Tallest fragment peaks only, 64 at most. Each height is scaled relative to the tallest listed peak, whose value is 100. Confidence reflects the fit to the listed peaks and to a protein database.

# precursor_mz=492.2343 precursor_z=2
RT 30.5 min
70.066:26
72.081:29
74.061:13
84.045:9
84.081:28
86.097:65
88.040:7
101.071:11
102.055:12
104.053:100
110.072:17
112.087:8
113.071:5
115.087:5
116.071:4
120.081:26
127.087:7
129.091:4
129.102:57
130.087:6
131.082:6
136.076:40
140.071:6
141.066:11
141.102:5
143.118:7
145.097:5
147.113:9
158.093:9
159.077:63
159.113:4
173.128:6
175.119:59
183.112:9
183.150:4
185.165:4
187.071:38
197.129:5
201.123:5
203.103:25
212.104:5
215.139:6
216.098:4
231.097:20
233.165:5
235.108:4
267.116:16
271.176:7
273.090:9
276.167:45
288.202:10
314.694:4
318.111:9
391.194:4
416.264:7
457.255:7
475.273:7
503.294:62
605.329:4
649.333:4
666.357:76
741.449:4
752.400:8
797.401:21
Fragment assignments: {"175.119": "y1 +R", "288.202": "y2 +L", "416.264": "y3 +Q", "503.294": "y4 +S", "666.357": "y5 +Y", "797.401": "y6 +M", "187.071": "b2 +DA", "318.111": "b3 +M", "158.093": "y1-NH3", "271.176": "y2-NH3", "649.333": "y5-NH3", "88.040": "a1", "159.077": "a2", "216.098": "SQ internal", "84.045": "imm(Q-NH3)", "86.097": "imm(L/I)", "101.071": "imm(Q)", "104.053": "imm(M)", "112.087": "imm(R-NH3)", "136.076": "imm(Y)"}
Suggested sequence: DAMYSQLR
Estimated confidence: 99%
Other contenders: none in contention
Formula: C41H66N12O14S | Calculated monoisotopic mass: 982.4542 Da | Precursor error: -0.2 ppm | Share of listed intensity explained: 55% | Order taken from the database: D1-A2

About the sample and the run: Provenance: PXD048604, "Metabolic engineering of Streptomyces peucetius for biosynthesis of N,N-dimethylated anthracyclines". Species sampled: Streptomyces peucetius subsp. caesius. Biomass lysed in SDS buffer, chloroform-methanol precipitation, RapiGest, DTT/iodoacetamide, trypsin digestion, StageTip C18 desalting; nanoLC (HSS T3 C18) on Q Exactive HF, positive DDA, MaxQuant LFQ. The enzyme used for digestion was trypsin. The instrument was Q Exactive HF, and the fragmentation method was HCD.